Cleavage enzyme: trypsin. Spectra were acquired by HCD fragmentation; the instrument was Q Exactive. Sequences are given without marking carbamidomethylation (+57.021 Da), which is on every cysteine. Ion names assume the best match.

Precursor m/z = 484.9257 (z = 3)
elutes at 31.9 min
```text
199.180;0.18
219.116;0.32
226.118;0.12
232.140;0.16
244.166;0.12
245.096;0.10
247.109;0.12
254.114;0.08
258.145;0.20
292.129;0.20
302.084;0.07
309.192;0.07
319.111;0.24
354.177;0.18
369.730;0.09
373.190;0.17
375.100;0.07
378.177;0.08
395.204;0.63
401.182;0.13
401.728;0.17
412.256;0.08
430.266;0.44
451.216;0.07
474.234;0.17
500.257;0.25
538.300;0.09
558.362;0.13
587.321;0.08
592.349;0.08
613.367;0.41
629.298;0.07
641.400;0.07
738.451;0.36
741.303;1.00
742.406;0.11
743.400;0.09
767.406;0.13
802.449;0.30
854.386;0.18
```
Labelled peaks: y4 (430.27), y5 (558.36), y7 (802.45), y7²⁺ (401.73), b2 (247.11), y4-H2O (412.26), y6-CH4SO (641.40), y7-CH4SO (738.45), y7-CH4SO²⁺ (369.73), b5-CH4SO (474.23), b6-CH4SO (587.32), a2 (219.12), int SGF (292.13), int PM[Oxidation]K (373.19)
Possible identities:
- M[Oxidation]VSGFIPM[Oxidation]KPSVK - fairly confident, 90%
Modifications: oxidation on M1 and oxidation on M8; Chemical formula: C65H109N15O18S2; Monoisotopic mass: 1451.7516 Da; Precursor error: +2.5 ppm; Share of listed intensity explained: 35%; Measured neutral mass: 1451.755 Da